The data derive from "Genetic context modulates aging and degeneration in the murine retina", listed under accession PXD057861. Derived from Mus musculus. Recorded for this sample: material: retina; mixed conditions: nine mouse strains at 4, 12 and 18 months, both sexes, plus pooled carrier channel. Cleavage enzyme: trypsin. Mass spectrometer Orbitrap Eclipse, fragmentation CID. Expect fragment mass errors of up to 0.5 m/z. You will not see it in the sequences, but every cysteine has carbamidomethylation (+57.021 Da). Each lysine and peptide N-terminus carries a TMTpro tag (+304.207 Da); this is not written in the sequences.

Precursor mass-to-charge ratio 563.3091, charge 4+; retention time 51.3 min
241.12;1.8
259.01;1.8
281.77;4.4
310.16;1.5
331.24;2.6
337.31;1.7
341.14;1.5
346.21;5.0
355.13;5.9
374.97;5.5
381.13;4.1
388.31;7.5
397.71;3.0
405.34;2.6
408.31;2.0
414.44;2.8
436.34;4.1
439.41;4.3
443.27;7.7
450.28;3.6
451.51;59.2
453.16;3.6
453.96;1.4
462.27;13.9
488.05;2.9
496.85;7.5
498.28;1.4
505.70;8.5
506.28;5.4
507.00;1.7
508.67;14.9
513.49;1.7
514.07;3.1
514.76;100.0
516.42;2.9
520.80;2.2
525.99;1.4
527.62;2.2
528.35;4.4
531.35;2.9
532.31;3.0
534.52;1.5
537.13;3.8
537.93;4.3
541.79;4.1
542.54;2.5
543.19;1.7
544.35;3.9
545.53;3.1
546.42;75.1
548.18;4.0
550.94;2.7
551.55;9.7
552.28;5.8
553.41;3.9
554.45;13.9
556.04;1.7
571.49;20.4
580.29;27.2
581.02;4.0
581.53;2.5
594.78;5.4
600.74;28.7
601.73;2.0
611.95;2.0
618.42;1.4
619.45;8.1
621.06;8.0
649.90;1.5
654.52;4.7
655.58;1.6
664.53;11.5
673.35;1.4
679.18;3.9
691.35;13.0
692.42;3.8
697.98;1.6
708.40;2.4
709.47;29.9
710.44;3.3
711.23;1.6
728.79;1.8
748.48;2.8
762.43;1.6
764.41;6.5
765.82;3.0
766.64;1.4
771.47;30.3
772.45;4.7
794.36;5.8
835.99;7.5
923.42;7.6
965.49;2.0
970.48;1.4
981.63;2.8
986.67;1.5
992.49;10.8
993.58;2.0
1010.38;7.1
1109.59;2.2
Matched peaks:
451.51 y1 +K
580.29 y2 +E
709.47 y3 +E
571.49 y4(2+) +K
621.06 y5(2+) +V
664.53 y6(2+) +S
436.34 b1 +M
794.36 b4 +END
923.42 b5 +E
462.27 b5(2+)
1010.38 b6 +S
505.70 b6(2+)
1109.59 b7 +V
771.47 b8(2+) +K
835.99 b9(2+) +E
691.35 y3-H2O
992.49 b6-H2O
546.42 b7-H2O(2+)
710.44 y3+i
993.58 b6-H2O+i
Peptide: MENDESVKEEK (prob. 0.99)
Modified residues: only the fixed ones
Molecular formula: C77[13C]21H163N17[15N]6O33S
Calculated monoisotopic mass: 2249.2031 Da
Explained intensity: 46%
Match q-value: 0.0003
From protein: Myelin expression factor 2 (Myef2, Q8C854)
Residues: 45-55
Protein's organism: Mus musculus